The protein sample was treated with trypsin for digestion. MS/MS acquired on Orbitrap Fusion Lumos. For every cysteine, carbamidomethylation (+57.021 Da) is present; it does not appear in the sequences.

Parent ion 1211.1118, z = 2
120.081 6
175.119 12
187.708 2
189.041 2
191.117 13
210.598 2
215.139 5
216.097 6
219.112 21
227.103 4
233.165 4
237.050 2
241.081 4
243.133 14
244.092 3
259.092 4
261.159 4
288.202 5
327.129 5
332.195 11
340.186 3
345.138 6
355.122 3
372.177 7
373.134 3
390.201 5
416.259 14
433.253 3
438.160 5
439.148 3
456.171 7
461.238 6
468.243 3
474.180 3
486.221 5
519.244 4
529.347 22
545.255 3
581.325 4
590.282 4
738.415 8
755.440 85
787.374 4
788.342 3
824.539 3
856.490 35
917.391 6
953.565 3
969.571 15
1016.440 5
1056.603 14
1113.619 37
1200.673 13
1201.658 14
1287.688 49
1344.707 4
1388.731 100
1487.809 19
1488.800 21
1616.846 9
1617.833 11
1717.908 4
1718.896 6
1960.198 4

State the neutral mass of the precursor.
2420.209 Da. Working: subtract the proton mass 1.00728 from the m/z, then multiply by 2.

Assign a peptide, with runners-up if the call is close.
1. AFLEENTEVTSSGSLTPEIQLR - confident

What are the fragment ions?
F immonium at 120.081, y1 at 175.119, a2 at 191.117, internal LT at 215.139, internal NT at 216.097, b2 at 219.112, internal PE at 227.103, internal FL-CO at 233.165, internal EE-H2O at 241.081, internal LE at 243.133, internal EN at 244.092, internal EE at 259.092, internal FL at 261.159, y2 at 288.202, internal ENT-H2O at 327.129, b3 at 332.195, internal PEI at 340.186, internal ENT at 345.138, internal EEN-H2O at 355.122, internal LEE at 372.177, internal EEN at 373.134, internal FLE at 390.201, y3 at 416.259, b4 at 461.238, internal PEIQ at 468.243, internal EENT at 474.180, internal LEEN at 486.221, internal FLEE at 519.244, y4 at 529.347, internal PEIQL at 581.325, b5 at 590.282, y6-NH3 at 738.415, y6 at 755.440, b7-NH3 at 788.342, y7 at 856.490, b8-NH3 at 917.391, y8 at 969.571, y9 at 1056.603, y10 at 1113.619, y12 at 1287.688, y13 at 1388.731, y14 at 1487.809, y14 isotope at 1488.800, y15 at 1616.846, y16 at 1717.908

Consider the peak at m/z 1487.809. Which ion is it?
Ion y14 is the peak at m/z 1487.809: the last 14 residues (VTSSGSLTPEIQLR), charge 1+.

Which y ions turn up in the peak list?
y1, y2, y3, y4, y6, y7, y8, y9, y10, y12, y13, y14, y15 and y16.

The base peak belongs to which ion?
Ion: y13. m/z: 1388.731. Corresponds to the last 13 residues (TSSGSLTPEIQLR), charge 1+.

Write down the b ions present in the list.
b2, b3, b4 and b5.